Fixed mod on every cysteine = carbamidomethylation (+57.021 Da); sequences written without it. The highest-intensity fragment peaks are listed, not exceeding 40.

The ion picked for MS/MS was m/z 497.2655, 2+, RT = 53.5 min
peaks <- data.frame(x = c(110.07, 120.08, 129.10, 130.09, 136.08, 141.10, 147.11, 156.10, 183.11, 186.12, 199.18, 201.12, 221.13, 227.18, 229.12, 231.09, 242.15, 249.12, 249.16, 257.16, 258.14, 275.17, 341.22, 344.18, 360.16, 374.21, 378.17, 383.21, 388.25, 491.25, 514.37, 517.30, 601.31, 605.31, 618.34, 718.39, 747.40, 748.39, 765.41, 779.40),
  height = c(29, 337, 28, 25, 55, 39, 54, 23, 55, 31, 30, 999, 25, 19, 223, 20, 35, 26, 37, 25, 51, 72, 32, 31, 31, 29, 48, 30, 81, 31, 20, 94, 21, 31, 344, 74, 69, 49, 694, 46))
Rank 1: DLFTELQK - 99%
PTMs: none
Molecular formula: C45H72N10O15
Calculated monoisotopic mass: 992.5179 Da
Bonds covered: 6 of 7
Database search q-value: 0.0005
Organism: Homo sapiens
Observed mass: 992.516 Da
Order taken from the database: D1-L2
Assigned peaks:
201.12  a2
765.41  y6
618.34  y5
120.08  imm. F
229.12  b2
517.30  y4
388.25  y3
275.17  y2
747.40  y6-18
147.11  y1
258.14  y2-17
748.39  y6-17
378.17  internal FTE
242.15  internal LQ
344.18  internal TEL
491.25  internal LFTE
360.16  internal FTE-18
383.21  y6^2
374.21  y6-18^2
129.10  y1-18
249.12  internal FT
221.13  internal FT-28
257.16  y2-18
130.09  y1-17
601.31  y5-17

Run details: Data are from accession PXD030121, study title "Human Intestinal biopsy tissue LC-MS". Species: Homo sapiens. Experimental condition: material: colon biopsy tissue; clinical group: severe ulcerative colitis; treatment: none (no infliximab history). The digest was prepared with trypsin. Acquisition: HCD on Orbitrap Exploris 480.